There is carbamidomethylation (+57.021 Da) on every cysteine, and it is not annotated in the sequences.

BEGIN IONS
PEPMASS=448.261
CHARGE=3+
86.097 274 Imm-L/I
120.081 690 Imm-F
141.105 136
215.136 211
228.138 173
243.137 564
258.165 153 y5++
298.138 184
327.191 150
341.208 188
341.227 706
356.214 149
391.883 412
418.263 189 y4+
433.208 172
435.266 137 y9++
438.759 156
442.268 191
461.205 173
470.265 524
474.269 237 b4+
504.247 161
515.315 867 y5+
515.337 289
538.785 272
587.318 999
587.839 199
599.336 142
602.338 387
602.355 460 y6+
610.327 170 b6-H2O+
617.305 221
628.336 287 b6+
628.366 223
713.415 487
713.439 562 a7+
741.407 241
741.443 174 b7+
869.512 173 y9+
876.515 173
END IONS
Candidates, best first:
- VNLFPGLSPSALK | 0.90
Modifications: none
Cleavages seen: 5 of 12
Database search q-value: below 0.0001
Protein: 182 kDa tankyrase-1-binding protein (TNKS1BP1, Q9C0C2)
Position in protein: 1645-1657
Taxon: Homo sapiens
Precursor neutral mass: 1341.761 Da

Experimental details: The sample was obtained from Homo sapiens. Protease: trypsin. Acquisition was done on TripleTOF 5600.